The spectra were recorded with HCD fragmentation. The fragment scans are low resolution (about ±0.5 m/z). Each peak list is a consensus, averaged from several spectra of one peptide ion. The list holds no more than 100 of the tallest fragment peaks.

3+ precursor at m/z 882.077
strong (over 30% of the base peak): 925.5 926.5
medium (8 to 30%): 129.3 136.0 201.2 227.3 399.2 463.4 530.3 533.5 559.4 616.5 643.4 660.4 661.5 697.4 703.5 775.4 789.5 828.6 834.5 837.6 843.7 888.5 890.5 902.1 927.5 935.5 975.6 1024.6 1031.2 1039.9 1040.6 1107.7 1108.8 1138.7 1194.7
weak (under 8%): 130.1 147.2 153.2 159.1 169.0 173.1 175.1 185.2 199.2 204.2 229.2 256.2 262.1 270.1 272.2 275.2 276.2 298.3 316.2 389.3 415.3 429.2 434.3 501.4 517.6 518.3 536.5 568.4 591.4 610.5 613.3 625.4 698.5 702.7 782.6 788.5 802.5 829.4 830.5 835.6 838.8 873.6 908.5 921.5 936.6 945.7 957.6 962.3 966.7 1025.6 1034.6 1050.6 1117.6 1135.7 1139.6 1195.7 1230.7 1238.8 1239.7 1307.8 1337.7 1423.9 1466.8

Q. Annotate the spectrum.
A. 925.5 y7, 926.5 y7 isotope, 1040.6 y18-H2O^2, 697.4 y5, 463.4 y3, 935.5 y16^2, 828.6 y6, 975.6 b9, 888.5 b8, 660.4 b6, 136.0 immonium Y, 1138.7 y9, 530.3 b5-NH3, 1024.6 y8, 775.4 b7, 610.5 y4, 829.4 y6 isotope, 175.1 y1, 957.6 b9-H2O, 698.5 y5 isotope, 908.5 y7-NH3, 1139.6 y9 isotope, 1025.6 y8 isotope

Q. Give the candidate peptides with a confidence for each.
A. NGPDYIDISLVDGFNVPMSFQC[Carbamidomethyl]R
Confidence in the match: 99%